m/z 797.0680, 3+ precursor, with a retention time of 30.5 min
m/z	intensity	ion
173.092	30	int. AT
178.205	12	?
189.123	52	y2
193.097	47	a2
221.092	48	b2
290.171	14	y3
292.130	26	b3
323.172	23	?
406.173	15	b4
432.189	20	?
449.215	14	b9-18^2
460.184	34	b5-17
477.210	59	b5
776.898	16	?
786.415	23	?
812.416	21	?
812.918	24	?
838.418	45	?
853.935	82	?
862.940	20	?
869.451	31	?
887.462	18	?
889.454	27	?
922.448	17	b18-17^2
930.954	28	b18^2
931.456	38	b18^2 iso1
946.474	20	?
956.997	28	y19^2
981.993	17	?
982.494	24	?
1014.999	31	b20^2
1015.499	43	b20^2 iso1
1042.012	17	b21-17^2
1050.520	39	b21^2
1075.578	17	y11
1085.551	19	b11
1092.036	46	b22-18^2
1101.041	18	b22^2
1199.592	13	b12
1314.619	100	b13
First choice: GYANAPGQRAVNDPKYGTPAATAV (confidence 0.90)
Mods: none; Theoretical neutral mass: 2388.1822 Da; Cleavages seen: 11 of 23; Taxon: Physcomitrium patens; Stretches of unproven order: G1-Y2, P6-V11, P14-T18, P19-A20, A23-V24

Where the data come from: Sample from Physcomitrium patens. The sample: material: gametophore; extract: endogenous peptides. Note that the peptides were measured with no protease digestion. Instrument: Q Exactive HF, HCD.